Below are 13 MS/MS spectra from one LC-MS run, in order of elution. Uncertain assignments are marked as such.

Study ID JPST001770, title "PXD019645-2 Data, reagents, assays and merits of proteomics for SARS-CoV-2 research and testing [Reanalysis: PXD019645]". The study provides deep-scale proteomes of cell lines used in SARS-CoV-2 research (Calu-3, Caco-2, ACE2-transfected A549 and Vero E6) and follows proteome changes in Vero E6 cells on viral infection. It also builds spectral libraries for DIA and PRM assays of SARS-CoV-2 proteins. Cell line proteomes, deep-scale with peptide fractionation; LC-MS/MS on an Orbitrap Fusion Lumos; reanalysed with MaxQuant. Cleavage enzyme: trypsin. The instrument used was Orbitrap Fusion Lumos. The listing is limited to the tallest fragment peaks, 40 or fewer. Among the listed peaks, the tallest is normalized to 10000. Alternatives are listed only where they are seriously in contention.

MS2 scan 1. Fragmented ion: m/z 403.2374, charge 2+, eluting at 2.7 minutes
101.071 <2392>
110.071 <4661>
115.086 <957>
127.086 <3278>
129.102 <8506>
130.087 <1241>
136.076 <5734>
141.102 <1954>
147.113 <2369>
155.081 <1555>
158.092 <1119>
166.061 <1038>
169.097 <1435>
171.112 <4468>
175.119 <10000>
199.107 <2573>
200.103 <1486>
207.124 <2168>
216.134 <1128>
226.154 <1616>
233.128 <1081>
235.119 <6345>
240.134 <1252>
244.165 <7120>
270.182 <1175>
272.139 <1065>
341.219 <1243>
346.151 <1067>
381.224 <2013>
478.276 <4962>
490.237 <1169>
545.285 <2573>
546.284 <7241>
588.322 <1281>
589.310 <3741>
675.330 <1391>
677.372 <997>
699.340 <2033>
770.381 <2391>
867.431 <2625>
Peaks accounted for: {"101.071": "immonium Q", "110.071": "immonium H", "129.102": "y1-H2O", "130.087": "y1-NH3", "147.113": "y1", "226.154": "y2-H2O", "233.128": "b4++", "244.165": "y2", "341.219": "y3", "478.276": "y4", "545.285": "b5-NH3", "589.310": "y5-NH3", "677.372": "y6"}
Assignment: KAQHPPK (confidence 0.85) or something else (confidence 0.15)
Observed mass: 804.460 Da

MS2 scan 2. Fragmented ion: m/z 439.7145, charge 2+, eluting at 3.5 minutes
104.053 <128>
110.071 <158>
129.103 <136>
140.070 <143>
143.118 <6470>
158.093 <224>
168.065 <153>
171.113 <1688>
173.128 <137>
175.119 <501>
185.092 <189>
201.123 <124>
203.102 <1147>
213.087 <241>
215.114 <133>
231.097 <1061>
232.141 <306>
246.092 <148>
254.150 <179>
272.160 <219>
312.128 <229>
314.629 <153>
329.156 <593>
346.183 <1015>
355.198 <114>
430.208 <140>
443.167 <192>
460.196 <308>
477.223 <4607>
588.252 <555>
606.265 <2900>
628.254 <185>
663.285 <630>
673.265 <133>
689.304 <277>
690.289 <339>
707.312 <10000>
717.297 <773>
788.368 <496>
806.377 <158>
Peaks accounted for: nothing assigned
Assignment: unknown
Observed mass: 877.414 Da

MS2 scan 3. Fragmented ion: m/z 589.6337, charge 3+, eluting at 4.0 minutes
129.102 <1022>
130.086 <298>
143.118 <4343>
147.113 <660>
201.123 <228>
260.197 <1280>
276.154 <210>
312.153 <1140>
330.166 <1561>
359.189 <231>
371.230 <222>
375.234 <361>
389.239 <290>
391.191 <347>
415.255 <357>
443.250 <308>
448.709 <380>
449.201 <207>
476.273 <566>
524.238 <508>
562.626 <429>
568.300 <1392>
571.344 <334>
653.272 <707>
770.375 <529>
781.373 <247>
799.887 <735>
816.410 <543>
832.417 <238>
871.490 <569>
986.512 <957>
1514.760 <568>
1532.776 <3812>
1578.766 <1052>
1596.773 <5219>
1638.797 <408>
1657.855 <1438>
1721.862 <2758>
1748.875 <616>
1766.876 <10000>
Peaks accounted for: nothing assigned
Assignment: not identified
Observed mass: 1765.879 Da

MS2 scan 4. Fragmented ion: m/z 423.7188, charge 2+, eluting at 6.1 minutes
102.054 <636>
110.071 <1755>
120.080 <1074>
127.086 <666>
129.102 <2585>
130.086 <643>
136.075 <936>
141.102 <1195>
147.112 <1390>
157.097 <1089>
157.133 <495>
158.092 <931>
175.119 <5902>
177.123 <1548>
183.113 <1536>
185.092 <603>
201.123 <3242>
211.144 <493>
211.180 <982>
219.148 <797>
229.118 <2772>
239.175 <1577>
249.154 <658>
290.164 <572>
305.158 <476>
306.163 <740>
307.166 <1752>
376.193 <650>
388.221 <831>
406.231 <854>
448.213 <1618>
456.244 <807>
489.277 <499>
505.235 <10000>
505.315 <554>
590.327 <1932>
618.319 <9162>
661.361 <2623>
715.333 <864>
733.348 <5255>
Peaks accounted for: {"102.054": "immonium E", "158.092": "y1-NH3", "175.119": "y1", "201.123": "a2", "229.118": "b2", "448.213": "y4", "456.244": "b5", "505.235": "y5", "618.319": "y6", "715.333": "y7-H2O", "733.348": "y7"}
Assignment: LDLGGSER (confidence 0.95)
Observed mass: 845.423 Da

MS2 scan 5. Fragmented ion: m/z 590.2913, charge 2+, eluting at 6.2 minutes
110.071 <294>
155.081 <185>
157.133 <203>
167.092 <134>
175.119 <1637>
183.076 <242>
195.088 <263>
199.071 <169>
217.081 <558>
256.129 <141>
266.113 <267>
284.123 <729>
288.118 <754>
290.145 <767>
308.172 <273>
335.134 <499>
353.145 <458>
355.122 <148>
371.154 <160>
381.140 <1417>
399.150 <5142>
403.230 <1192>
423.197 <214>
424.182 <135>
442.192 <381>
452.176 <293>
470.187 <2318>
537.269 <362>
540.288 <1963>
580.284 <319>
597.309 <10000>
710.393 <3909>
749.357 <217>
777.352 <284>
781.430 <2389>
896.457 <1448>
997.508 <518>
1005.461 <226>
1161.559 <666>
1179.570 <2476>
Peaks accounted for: nothing assigned
Assignment: unknown
Observed mass: 1178.568 Da

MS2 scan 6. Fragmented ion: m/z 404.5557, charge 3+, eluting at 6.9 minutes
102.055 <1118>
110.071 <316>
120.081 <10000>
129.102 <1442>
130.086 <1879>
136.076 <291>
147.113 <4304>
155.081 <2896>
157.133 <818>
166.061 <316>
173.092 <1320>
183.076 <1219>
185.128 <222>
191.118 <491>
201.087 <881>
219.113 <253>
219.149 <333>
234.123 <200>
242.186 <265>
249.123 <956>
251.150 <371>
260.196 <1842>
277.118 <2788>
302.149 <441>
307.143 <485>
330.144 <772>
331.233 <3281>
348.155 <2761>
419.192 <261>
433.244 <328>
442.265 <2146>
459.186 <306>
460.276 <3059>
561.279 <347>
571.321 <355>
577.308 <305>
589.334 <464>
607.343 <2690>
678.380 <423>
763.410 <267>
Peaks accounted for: nothing assigned
Assignment: not identified
Observed mass: 1210.645 Da

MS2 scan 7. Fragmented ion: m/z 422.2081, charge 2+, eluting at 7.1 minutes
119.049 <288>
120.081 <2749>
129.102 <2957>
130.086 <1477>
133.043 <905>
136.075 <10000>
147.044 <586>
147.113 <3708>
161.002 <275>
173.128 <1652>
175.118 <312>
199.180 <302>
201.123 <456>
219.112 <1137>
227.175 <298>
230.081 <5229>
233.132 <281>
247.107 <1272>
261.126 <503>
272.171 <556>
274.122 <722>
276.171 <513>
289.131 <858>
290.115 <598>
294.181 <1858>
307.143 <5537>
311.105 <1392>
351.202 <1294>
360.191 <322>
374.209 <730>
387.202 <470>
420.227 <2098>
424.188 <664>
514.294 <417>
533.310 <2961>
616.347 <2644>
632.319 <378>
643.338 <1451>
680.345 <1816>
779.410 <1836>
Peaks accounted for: nothing assigned
Assignment: not identified
Observed mass: 842.402 Da

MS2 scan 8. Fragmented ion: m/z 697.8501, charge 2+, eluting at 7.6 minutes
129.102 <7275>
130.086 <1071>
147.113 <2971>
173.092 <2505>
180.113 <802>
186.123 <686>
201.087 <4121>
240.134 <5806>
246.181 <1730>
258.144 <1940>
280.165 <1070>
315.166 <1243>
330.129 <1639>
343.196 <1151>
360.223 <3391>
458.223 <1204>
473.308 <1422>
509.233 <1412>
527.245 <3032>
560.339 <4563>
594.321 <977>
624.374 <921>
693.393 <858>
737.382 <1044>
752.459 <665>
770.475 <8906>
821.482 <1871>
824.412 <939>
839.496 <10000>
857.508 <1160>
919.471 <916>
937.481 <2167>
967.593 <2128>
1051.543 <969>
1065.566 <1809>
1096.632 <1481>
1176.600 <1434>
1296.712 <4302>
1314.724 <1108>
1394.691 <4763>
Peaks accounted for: nothing assigned
Assignment: no confident match
Observed mass: 1393.686 Da

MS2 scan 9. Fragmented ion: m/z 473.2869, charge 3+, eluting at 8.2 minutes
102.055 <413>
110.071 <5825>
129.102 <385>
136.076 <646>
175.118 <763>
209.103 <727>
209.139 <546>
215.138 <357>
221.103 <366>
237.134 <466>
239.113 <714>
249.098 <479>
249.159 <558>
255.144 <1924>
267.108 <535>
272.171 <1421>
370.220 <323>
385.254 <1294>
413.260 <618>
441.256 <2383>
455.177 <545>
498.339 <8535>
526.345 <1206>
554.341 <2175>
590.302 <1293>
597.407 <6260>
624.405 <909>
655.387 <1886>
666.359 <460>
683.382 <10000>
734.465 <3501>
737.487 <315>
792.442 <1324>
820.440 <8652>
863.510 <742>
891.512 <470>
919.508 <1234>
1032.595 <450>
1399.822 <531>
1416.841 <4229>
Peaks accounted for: nothing assigned
Assignment: unknown
Observed mass: 1416.839 Da

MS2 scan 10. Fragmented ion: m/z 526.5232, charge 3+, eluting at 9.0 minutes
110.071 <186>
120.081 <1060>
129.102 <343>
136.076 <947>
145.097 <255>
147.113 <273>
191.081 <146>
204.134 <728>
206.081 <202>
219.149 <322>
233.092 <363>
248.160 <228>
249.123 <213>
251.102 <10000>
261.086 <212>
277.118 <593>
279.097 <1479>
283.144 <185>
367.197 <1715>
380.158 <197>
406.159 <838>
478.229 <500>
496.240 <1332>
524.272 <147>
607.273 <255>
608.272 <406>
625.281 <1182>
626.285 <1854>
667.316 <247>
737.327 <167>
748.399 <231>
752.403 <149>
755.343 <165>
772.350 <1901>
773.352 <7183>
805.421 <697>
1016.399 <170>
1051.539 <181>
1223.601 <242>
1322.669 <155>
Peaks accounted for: nothing assigned
Assignment: no confident match
Observed mass: 1576.548 Da

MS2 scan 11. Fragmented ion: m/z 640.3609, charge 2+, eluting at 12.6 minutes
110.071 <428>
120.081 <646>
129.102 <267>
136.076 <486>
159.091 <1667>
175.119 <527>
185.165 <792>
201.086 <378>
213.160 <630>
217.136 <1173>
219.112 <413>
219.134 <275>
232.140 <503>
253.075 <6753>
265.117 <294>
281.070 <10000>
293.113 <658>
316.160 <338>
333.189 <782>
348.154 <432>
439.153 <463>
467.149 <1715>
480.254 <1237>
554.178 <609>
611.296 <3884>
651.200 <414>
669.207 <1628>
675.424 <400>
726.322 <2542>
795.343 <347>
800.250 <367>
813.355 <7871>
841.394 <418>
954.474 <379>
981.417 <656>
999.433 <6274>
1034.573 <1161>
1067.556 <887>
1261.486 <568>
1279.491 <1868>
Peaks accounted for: nothing assigned
Assignment: unidentified
Observed mass: 1278.707 Da

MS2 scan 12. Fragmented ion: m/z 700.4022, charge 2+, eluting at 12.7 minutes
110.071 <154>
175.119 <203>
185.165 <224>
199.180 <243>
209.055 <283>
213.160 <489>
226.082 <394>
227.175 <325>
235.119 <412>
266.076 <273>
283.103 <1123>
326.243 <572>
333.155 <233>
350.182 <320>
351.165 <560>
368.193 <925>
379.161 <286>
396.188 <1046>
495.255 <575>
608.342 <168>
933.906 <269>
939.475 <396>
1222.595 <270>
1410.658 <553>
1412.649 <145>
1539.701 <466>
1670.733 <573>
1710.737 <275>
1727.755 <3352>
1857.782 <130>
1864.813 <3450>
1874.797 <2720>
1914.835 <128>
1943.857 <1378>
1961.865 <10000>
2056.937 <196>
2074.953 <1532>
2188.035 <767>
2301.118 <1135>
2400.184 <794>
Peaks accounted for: nothing assigned
Assignment: no reliable match
Observed mass: 1398.790 Da

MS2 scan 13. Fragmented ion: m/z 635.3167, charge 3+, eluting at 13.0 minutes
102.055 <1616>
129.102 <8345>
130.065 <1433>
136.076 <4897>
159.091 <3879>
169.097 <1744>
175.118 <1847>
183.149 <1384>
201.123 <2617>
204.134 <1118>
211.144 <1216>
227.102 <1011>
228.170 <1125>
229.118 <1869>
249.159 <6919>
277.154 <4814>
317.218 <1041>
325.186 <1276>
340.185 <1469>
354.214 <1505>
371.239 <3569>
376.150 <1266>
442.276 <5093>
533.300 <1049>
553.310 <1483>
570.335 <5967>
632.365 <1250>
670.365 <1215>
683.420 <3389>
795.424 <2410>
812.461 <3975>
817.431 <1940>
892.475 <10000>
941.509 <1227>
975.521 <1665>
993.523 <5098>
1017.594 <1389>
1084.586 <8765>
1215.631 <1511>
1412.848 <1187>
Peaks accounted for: {"102.055": "immonium E", "175.118": "y1", "201.123": "a2", "229.118": "b2", "533.300": "y5", "670.365": "y6", "817.431": "y7", "1084.586": "y10", "1215.631": "y11"}
Assignment: VEESLMMPAVFHTVASR (confidence 0.90)
Observed mass: 1902.928 Da
Likely also present: VKPAPLEIKPLPEWEELQAPVR, charge 4, m/z 635.61; its peaks: b2 228.170, y3 371.239, y4 442.276, y5 570.335, y6 683.420, y7 812.461, y8 941.509, b13 1412.848